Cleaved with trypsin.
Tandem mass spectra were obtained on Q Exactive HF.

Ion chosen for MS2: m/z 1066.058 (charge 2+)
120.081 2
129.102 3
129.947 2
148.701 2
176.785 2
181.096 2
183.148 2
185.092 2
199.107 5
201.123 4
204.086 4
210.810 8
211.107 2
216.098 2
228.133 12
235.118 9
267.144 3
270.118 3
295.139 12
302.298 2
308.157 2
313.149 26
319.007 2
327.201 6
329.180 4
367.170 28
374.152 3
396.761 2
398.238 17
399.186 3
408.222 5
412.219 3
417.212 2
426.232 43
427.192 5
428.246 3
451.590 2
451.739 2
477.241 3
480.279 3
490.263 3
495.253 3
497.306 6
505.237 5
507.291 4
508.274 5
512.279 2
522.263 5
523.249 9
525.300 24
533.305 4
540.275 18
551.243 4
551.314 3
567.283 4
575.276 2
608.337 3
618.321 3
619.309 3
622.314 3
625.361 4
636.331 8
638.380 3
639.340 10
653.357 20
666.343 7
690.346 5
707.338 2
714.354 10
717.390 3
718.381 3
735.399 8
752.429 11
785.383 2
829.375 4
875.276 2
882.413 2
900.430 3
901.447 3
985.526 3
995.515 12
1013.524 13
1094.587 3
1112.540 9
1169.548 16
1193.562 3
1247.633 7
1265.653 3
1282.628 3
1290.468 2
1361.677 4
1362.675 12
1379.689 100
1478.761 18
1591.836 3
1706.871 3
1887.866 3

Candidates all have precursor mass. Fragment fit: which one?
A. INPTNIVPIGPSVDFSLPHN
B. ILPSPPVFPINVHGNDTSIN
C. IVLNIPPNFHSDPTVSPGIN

Option A, INPTNIVPIGPSVDFSLPHN.

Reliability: 99%
Ion assignments:
120.081,immonium F
181.096,int PT-H2O
185.092,int PS
199.107,int PT
201.123,int SL
211.107,b2-NH3
216.098,int TN
228.133,b2
235.118,int PH
270.118,y2
295.139,int NPT-H2O
308.157,b3-NH3
313.149,int NPT
327.201,int NIV
329.180,int TNI
367.170,y3
398.238,a4
399.186,int PSVD
408.222,b4-H2O
426.232,b4
427.192,int NPTN
428.246,int TNIV
512.279,a5
522.263,b5-H2O
523.249,b5-NH3
525.300,int PTNIV
540.275,b5
551.314,int PIGPSV
567.283,y5
625.361,a6
636.331,b6-NH3
653.357,b6
690.346,y13++
714.354,y6
735.399,b7-NH3
752.429,b7
829.375,y7
1112.540,y10
1169.548,y11
1282.628,y12
1361.677,y13-H2O
1362.675,y13-NH3
1379.689,y13
1478.761,y14
1591.836,y15